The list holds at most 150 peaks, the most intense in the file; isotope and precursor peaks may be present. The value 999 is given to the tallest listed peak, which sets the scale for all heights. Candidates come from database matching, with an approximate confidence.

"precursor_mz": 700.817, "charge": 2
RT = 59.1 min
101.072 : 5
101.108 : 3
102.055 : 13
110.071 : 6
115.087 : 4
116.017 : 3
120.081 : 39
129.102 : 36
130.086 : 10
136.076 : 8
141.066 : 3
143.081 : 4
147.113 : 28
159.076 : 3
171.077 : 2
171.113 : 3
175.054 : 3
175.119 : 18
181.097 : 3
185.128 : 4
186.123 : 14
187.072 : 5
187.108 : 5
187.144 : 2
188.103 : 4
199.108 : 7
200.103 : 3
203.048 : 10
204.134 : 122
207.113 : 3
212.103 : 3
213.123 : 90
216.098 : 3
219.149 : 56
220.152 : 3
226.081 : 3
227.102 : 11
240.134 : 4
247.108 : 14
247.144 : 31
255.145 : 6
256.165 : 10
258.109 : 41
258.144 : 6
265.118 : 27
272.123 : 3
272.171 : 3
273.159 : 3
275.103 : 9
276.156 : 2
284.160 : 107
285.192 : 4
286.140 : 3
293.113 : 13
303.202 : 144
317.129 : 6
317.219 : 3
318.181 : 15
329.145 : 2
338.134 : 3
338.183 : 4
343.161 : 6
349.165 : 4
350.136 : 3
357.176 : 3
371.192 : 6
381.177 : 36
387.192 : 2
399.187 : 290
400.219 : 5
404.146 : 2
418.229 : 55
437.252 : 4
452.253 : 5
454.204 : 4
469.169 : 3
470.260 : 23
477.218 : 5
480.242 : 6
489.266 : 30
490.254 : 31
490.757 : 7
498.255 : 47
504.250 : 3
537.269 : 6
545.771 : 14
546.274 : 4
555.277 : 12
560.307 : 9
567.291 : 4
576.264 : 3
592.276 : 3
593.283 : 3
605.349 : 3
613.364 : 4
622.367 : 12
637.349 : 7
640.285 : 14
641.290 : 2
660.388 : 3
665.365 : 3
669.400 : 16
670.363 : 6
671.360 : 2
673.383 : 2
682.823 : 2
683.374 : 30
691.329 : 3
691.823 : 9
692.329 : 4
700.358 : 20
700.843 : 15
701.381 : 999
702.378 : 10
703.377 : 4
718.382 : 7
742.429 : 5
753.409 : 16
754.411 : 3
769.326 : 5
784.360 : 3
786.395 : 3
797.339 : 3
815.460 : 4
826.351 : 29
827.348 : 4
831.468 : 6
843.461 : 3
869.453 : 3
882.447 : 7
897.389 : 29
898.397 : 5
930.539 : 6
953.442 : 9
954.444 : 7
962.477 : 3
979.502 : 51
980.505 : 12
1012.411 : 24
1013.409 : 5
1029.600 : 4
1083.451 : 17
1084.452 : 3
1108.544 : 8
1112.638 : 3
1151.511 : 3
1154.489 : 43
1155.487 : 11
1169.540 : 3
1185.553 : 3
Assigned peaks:
y1: 175.12
y2: 349.17
y3: 477.22
y4: 640.29
y5: 769.33
y6: 826.35
y7: 897.39
y8: 1012.41
y9: 1083.45
y10: 1154.49
b2: 247.14
b3: 318.18
b5: 504.25
a2: 219.15
Imm-Q: 101.07
Imm-E: 102.06
Imm-F: 120.08
Imm-Y: 136.08
a2 13C: 220.15
y4 13C: 641.29
y6 13C: 827.35
y7 13C: 898.40
y8 13C: 1013.41
y9 13C: 1084.45
y10 13C: 1155.49
Likeliest peptide: FVAADAGEYQC(pam)R 90%
Modifications: propionamide on C11; Elemental formula: C60H89N17O20S; Monoisotopic mass: 1399.6190 Da; Explained intensity: 12%; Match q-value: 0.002; Taxon: Mus musculus; Residues whose order the peaks leave open: F1-V2

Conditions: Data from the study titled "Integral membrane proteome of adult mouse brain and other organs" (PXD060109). Source organism: Mus musculus. Conditions of this sample: genotype: wild type; material: skeletal muscle; extract: integral membrane fraction (carbonate-extracted); time: adult. Cleaved with trypsin.